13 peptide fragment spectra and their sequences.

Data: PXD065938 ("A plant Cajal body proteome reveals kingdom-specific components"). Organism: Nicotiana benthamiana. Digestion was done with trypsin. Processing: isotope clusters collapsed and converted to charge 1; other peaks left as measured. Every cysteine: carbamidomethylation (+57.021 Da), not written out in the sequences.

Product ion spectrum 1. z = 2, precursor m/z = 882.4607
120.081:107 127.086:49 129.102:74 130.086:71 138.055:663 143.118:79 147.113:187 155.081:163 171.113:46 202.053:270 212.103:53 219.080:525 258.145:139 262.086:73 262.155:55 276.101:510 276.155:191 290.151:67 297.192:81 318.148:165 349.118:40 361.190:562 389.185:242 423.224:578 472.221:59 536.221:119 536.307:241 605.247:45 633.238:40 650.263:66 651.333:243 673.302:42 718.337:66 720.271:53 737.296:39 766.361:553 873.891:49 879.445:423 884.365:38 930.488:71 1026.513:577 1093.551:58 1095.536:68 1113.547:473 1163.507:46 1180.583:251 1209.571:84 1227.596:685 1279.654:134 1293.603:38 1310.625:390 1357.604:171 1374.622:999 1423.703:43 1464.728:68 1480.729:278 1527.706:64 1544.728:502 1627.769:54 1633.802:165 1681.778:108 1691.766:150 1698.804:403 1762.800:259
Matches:
1) VSLGQVSYLVLDEADR, 0.90
Calculated monoisotopic mass: 1762.9101 Da
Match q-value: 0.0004
Order not fixed by the main ion series: V1-L3, G4-Q5, L9-V10, D12-R16
Peaks accounted for:
- y5, 605.247
- y6, 718.337
- y8, 930.488
- y9, 1093.551
- y10, 1180.583
- y11, 1279.654
- y13, 1464.728

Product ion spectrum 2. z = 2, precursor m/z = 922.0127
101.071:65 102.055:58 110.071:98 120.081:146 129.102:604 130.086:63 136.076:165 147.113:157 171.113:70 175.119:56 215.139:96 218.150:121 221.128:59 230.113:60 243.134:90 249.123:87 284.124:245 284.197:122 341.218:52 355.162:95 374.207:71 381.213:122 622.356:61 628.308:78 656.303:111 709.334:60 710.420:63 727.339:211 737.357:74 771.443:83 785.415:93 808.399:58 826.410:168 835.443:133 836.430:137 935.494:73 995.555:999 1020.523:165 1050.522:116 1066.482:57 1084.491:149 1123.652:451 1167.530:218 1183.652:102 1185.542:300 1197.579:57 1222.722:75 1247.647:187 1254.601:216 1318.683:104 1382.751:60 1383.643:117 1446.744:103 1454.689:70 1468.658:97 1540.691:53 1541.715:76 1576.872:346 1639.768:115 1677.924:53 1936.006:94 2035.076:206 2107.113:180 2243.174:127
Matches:
1) VAILGAAGGIGQPLAM(ox)LM(ox)K, 0.90
Calculated monoisotopic mass: 1842.0107 Da
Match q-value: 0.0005
Order not fixed by the main ion series: V1-A2, G5-A6, G11-Q12, P13-M18
Peaks accounted for:
- y1, 147.113
- y7, 835.443
- y9, 1020.523
- y12, 1247.647
- y13, 1318.683
- y15, 1446.744
- b2, 171.113
- b3, 284.197
- b9, 710.420
- y1-H2O, 129.102
- y1-NH3, 130.086
- y7-CH4SO, 771.443
- y12-CH4SO, 1183.652
- y15-CH4SO, 1382.751
- immonium Q, 101.071

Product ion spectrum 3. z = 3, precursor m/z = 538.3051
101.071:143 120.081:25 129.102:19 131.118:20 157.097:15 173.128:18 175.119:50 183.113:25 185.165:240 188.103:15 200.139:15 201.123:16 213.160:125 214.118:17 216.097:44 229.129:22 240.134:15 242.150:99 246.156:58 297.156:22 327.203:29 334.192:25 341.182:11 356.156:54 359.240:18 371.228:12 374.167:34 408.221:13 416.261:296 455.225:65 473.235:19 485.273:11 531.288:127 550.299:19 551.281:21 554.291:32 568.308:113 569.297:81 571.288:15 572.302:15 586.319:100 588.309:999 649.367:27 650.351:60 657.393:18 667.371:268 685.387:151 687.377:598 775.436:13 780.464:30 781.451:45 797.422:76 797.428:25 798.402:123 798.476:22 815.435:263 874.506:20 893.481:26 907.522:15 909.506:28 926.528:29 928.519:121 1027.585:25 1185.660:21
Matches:
1) IVNTGTVLQVGDGIAR, 0.99
Calculated monoisotopic mass: 1611.8944 Da
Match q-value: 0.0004
Order not fixed by the main ion series: I1-V2
Peaks accounted for:
- y1, 175.119
- y2, 246.156
- y3, 359.240
- y4, 416.261
- y5, 531.288
- y6, 588.309
- y7, 687.377
- y8, 815.435
- y8++, 408.221
- y9, 928.519
- y10, 1027.585
- y12, 1185.660
- b2, 213.160
- b3, 327.203
- b5, 485.273
- b6, 586.319
- b7, 685.387
- b8, 798.476
- b9, 926.528
- y2-NH3, 229.129
- y6-NH3, 571.288
- y8-H2O, 797.428
- y8-NH3, 798.402
- b6-H2O, 568.308
- b6-NH3, 569.297
- b7-H2O, 667.371
- b8-H2O, 780.464
- b8-NH3, 781.451
- b9-NH3, 909.506
- a2, 185.165
- a7, 657.393
- internal-VG-CO, 129.102
- internal-VG, 157.097
- internal-TV-CO, 173.128
- internal-TV-H2O, 183.113
- internal-NT-CO, 188.103
- internal-TV, 201.123
- internal-VN, 214.118
- internal-NT, 216.097
- internal-LQ, 242.150
- internal-GTVL, 371.228
- internal-NTGT, 374.167
- immonium Q, 101.071

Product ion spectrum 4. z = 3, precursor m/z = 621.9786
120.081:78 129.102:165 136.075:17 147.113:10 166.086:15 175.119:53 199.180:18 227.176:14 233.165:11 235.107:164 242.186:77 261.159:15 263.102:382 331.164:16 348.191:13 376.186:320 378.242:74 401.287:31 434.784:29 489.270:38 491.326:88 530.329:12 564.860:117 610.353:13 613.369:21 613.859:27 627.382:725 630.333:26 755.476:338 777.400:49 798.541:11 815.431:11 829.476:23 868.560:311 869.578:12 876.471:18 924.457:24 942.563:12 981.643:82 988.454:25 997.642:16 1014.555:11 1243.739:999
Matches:
1) RPASAFFVFM(ox)EDFRK, 0.90
Calculated monoisotopic mass: 1862.9138 Da
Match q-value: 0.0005
Order not fixed by the main ion series: R1-F6, F9-R14
Peaks accounted for:
- y1, 147.113
- y7, 988.454
- b6, 630.333
- b7, 777.400
- b8, 876.471
- y1-H2O, 129.102
- y7-CH4SO, 924.457
- immonium F, 120.081

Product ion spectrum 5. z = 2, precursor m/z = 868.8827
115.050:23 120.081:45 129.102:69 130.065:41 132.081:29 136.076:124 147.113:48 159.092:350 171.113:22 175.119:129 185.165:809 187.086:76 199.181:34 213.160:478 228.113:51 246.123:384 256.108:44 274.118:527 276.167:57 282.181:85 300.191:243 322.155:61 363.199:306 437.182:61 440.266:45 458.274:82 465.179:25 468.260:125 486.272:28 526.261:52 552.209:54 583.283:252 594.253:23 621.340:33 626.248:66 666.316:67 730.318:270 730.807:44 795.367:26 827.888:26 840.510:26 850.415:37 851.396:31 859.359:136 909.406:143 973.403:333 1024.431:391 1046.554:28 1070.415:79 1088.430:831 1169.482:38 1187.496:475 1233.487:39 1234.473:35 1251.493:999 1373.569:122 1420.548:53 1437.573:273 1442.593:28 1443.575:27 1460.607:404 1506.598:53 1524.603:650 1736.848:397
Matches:
1) LVSWYDNEM(ox)GYSTR, 0.99
Calculated monoisotopic mass: 1735.7512 Da
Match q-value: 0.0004
Order not fixed by the main ion series: L1-V2
Peaks accounted for:
- y1, 175.119
- y2, 276.167
- y3, 363.199
- y4, 526.261
- y5, 583.283
- y6, 730.318
- y7, 859.359
- y8, 973.403
- y9, 1088.430
- y10, 1251.493
- y10++, 626.248
- y11, 1437.573
- y12, 1524.603
- b2, 213.160
- b3, 300.191
- b4, 486.272
- y6-CH4SO, 666.316
- y7-CH4SO, 795.367
- y8-CH4SO, 909.406
- y9-CH4SO, 1024.431
- y9-H2O, 1070.415
- y10-CH4SO, 1187.496
- y10-H2O, 1233.487
- y10-NH3, 1234.473
- y10-CH4SO++, 594.253
- y11-CH4SO, 1373.569
- y11-NH3, 1420.548
- y12-CH4SO, 1460.607
- y12-H2O, 1506.598
- b3-H2O, 282.181
- b4-H2O, 468.260
- b12-H2O, 1443.575
- a2, 185.165
- a4, 458.274
- internal-SW-CO, 246.123
- internal-SW-H2O, 256.108
- internal-SW, 274.118
- internal-SWY, 437.182
- internal-WYD, 465.179
- internal-SWYD, 552.209
- immonium Y, 136.076
- immonium W, 159.092

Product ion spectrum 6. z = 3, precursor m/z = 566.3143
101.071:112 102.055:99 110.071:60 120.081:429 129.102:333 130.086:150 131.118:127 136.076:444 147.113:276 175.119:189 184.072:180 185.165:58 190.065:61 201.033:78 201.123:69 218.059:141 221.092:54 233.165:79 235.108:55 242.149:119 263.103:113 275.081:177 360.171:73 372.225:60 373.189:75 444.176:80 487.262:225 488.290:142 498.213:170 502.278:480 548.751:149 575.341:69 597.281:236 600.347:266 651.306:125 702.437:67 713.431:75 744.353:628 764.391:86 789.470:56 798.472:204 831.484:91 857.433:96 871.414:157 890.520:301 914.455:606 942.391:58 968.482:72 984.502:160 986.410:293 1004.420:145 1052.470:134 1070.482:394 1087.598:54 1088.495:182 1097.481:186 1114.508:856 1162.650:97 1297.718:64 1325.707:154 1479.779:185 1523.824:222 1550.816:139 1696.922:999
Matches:
1) KIEEEGANLLIGTPGR, 0.90
Calculated monoisotopic mass: 1695.9155 Da
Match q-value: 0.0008
Order not fixed by the main ion series: K1-N8, G12-G15
Peaks accounted for:
- y1, 175.119
- y5, 487.262
- y6, 600.347
- y7, 713.431
- b8, 871.414
- b9, 984.502
- y15-H2O, 1550.816
- precursor, 1696.922
- immonium E, 102.055

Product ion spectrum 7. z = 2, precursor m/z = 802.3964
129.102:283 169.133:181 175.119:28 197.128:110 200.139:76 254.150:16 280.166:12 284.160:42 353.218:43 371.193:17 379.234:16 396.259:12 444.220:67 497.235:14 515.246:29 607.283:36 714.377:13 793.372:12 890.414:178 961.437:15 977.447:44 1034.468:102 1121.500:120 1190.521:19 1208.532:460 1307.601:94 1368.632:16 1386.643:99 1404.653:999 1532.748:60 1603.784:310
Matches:
1) AKPVSSGSPWYGPDR, 0.99
Calculated monoisotopic mass: 1602.7791 Da
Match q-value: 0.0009
Order not fixed by the main ion series: P9-W10, G12-D14
Peaks accounted for:
- y1, 175.119
- y4, 444.220
- y5, 607.283
- y7, 890.414
- y8, 977.447
- y9, 1034.468
- y10, 1121.500
- y11, 1208.532
- y12, 1307.601
- y13, 1404.653
- y14, 1532.748
- b2, 200.139
- b4, 396.259
- b8, 714.377
- y11-H2O, 1190.521
- y13-H2O, 1386.643
- b3-NH3, 280.166
- b4-NH3, 379.234
- precursor, 1603.784
- internal-PV-CO, 169.133
- internal-PV, 197.128
- internal-PVS, 284.160
- internal-PVSS, 371.193
- internal-PVSSGS, 515.246

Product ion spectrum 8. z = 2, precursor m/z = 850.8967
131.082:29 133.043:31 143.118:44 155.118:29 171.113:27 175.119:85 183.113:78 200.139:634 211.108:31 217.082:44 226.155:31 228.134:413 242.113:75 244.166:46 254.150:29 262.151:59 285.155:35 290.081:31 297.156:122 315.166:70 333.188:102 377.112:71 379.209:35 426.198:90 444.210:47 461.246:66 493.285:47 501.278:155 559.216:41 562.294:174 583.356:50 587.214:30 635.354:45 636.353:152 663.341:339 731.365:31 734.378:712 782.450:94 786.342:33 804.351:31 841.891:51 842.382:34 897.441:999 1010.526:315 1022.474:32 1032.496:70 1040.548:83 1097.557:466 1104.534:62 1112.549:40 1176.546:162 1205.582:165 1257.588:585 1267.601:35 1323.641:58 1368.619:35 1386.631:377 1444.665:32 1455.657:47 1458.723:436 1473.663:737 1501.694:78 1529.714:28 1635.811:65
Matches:
1) AQGGPGGPGGLGGPM(ox)DFGR, 0.90
Calculated monoisotopic mass: 1699.7737 Da
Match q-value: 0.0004
Order not fixed by the main ion series: A1-Q2, G4-G7, P8-G9, G10-D16, F17-G18
Peaks accounted for:
- y1, 175.119
- y3, 379.209
- y10, 1022.474
- y12, 1176.546
- y16, 1444.665
- y17, 1501.694
- y12-CH4SO, 1112.549
- y15-CH4SO, 1323.641
- precursor-H2O++, 841.891
- precursor-NH3++, 842.382

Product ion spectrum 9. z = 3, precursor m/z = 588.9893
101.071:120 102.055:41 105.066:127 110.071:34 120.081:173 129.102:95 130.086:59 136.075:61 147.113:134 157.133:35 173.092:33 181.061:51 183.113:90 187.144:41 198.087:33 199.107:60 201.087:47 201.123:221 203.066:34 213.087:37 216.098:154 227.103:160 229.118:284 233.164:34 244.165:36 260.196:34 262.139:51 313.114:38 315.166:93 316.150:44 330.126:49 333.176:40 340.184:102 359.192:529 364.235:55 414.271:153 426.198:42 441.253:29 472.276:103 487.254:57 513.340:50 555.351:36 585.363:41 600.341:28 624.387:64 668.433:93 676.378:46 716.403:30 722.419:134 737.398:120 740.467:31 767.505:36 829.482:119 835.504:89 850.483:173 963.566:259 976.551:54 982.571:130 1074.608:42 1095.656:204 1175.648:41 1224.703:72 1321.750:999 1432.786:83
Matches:
1) LDSQPELFIHIIPDK, 0.99
Calculated monoisotopic mass: 1763.9458 Da
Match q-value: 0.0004
Order not fixed by the main ion series: L1-D2
Peaks accounted for:
- y1, 147.113
- y2, 262.139
- y3, 359.192
- y4, 472.276
- y5, 585.363
- y6, 722.419
- y7, 835.504
- y8, 982.571
- y9, 1095.656
- y10, 1224.703
- y11, 1321.750
- b2, 229.118
- b3, 316.150
- y1-H2O, 129.102
- y1-NH3, 130.086
- y12-NH3, 1432.786
- y12-H2O++, 716.403
- b4-H2O, 426.198
- a2, 201.123
- internal-SQ-H2O, 198.087
- internal-PE-CO, 199.107
- internal-DS, 203.066
- internal-PD, 213.087
- internal-SQ, 216.098
- internal-PE, 227.103
- internal-PEL, 340.184
- internal-IHI, 364.235
- internal-PELF, 487.254
- internal-PELFI, 600.341
- internal-PELFIH, 737.398
- immonium Q, 101.071
- immonium E, 102.055
- immonium H, 110.071
- immonium F, 120.081

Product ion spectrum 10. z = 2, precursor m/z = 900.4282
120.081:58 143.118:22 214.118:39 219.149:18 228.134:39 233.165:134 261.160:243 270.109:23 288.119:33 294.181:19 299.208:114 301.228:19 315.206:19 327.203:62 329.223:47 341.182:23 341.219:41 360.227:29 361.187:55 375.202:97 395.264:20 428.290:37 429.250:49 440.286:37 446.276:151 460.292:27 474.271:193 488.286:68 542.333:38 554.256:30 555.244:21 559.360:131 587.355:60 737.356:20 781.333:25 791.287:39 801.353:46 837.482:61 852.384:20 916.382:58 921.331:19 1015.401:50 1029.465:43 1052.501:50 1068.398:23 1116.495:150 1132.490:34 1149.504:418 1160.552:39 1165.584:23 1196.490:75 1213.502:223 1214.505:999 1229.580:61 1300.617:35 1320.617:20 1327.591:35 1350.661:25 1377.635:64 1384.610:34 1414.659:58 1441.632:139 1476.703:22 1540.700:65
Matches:
1) IFVGGIPTSM(ox)NEDEFK, 0.99
Calculated monoisotopic mass: 1798.8448 Da
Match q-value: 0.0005
Order not fixed by the main ion series: I1-F2, P7-T8, S9-M10, N11-D13, F15-K16
Peaks accounted for:
- y2, 294.181
- y6, 781.333
- y8, 1015.401
- y10, 1213.502
- b2, 261.160
- b3, 360.227
- b5, 474.271
- b6, 587.355
- b13, 1377.635
- y10-CH4SO, 1149.504
- a2, 233.165
- a5, 446.276
- a6, 559.360
- internal-VGG, 214.118
- internal-GGI, 228.134
- internal-VGGI, 327.203
- internal-FVGG, 361.187
- immonium F, 120.081

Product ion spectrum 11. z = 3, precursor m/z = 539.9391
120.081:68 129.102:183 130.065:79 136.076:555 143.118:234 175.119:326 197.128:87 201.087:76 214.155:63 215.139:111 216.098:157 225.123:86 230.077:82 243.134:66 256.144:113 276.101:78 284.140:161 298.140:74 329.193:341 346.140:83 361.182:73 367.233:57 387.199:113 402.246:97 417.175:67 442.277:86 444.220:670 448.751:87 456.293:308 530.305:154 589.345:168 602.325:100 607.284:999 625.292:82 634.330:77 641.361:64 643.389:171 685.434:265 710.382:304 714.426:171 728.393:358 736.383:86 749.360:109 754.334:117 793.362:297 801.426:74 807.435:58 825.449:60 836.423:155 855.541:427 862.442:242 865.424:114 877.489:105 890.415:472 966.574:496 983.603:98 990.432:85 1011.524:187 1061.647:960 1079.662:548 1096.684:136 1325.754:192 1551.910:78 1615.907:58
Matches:
1) AKPLSSGSPWYGPDR, 0.99
Calculated monoisotopic mass: 1616.7947 Da
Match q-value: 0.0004
Order not fixed by the main ion series: A1-G7, P13-D14
Peaks accounted for:
- y1, 175.119
- y3, 387.199
- y4, 444.220
- y5, 607.284
- y6, 793.362
- y7, 890.415
- b7, 641.361
- b8, 728.393
- b9, 825.449
- b10, 1011.524
- b4-NH3++, 197.128
- b8-H2O, 710.382
- b9-H2O, 807.435
- immonium Y, 136.076

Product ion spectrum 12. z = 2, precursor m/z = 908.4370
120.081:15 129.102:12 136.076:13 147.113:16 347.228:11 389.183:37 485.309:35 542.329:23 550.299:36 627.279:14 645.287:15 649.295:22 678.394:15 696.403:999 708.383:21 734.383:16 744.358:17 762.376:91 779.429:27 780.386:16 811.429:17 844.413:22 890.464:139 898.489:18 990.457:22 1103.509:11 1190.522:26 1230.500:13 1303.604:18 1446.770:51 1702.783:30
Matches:
1) LPNSTLSYFDSSDELK, 0.90
Calculated monoisotopic mass: 1814.8574 Da
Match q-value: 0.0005
Order not fixed by the main ion series: P2-T5, S7-L15
Peaks accounted for:
- y1, 147.113
- y10, 1190.522
- y11, 1303.604
- y15, 1702.783
- y1-H2O, 129.102
- immonium F, 120.081
- immonium Y, 136.076

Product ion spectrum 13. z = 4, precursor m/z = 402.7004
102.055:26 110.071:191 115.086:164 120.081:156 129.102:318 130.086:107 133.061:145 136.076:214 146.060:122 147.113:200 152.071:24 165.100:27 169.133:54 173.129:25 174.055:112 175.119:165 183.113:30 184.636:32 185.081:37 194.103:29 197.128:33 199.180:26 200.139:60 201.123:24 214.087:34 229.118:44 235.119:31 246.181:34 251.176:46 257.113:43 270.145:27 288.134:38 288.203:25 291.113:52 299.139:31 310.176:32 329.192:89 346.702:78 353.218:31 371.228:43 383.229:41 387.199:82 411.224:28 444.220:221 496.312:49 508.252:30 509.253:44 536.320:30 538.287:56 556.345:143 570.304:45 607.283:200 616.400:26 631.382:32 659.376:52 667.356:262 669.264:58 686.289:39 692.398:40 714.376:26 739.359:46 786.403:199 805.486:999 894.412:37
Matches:
1) AKTVSSGSPWYGPDR, 0.90
Calculated monoisotopic mass: 1606.7740 Da
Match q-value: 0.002
Order not fixed by the main ion series: A1-K2, T3-W10, P13-D14
Peaks accounted for:
- y1, 175.119
- y3, 387.199
- y3++, 194.103
- y4, 444.220
- y5, 607.283
- b2, 200.139
- b2-NH3, 183.113
- b4-NH3, 383.229
- immonium Y, 136.076